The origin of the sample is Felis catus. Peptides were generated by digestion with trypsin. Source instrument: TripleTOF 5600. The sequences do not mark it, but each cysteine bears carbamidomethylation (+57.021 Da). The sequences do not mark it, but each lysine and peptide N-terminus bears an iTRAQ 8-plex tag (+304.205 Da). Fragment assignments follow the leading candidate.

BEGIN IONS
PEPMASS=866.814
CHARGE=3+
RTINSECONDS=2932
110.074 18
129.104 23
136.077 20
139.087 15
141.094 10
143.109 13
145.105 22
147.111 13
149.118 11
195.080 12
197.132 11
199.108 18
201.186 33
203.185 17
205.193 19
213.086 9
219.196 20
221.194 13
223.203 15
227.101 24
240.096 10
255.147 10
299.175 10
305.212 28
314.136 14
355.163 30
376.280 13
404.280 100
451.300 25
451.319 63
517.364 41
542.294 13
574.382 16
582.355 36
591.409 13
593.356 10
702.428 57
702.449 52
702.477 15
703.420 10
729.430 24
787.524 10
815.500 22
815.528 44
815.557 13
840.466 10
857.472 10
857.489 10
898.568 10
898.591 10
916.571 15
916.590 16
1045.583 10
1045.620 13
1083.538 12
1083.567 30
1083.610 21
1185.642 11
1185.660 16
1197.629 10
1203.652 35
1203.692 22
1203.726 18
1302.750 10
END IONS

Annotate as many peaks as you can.
451.319 y1 +K, 582.355 y2 +M, 729.430 y3 +F, 857.489 y4 +Q, 1083.567 y6 +PE, 542.294 y6^2, 1197.629 y7 +N, 404.280 b1 +V, 517.364 b2 +L, 574.382 b3 +G, 702.449 b4 +Q, 815.528 b5 +L, 916.571 b6 +T, 1045.620 b7 +E, 1203.692 b9 +TG, 1302.750 b10 +V, 840.466 y4-NH3, 898.568 b6-H2O, 1185.660 b9-H2O, 376.280 a1, 199.108 internal PE-CO, 227.101 internal PE, 355.163 internal PEQ, 305.212 cleaved tag

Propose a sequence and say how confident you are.
VLGQLTETGVVNPEQFMK
Certainty: 0.99
Alternatives: n/a

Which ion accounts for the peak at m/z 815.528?
It is b5 at m/z 815.528: the first 5 residues (VLGQL), charge 1+.

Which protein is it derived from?
Glucosamine 6-phosphate N-acetyltransferase (GNPNAT1, A0ABI7WRL9), residues 245 to 262.